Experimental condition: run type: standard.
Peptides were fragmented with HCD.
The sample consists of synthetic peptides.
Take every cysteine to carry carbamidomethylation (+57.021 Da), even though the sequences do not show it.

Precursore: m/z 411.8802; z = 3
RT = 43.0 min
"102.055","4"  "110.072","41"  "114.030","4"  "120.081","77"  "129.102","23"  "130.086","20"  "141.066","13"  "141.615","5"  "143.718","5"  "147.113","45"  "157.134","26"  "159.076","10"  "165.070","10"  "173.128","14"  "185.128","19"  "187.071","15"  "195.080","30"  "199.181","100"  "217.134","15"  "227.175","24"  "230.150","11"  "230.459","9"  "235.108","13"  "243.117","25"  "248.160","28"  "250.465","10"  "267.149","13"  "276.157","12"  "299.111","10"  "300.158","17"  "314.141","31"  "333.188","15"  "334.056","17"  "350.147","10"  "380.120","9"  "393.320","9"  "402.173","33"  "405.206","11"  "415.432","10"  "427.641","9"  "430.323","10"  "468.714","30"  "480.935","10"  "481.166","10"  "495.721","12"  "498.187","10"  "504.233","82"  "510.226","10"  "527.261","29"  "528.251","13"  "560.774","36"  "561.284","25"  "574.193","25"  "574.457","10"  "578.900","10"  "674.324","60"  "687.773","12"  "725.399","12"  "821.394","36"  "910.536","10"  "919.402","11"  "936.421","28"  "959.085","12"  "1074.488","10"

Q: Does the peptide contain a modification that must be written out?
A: No.

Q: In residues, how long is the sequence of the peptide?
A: The peptide has 10 residues.

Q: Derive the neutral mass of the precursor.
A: 1232.619 Da [(m/z − 1.00728) × 3].

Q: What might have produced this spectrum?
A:
  LLADFFNHEK, firm, 99%

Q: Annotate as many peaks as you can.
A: 199.181 [a2]; 504.233 [y8++]; 120.081 [imm F]; 674.324 [y5]; 147.113 [y1]; 110.072 [imm H]; 821.394 [y6]; 560.774 [y9++]; 468.714 [y7++]; 527.261 [y4]; 936.421 [y7]; 157.134 [int LA-CO]; 227.175 [b2]; 129.102 [y1-H2O]; 130.086 [y1-NH3]; 185.128 [int LA]; 300.158 [int LAD]; 187.071 [int AD]; 495.721 [y8-NH3++]; 276.157 [y2]; 919.402 [y7-NH3]; 159.076 [int AD-CO]; 510.226 [y4-NH3]; 102.055 [imm E]

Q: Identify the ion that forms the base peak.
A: The signal at m/z 199.181 is annotated a2: the first 2 residues (LL), charge 1+, minus CO.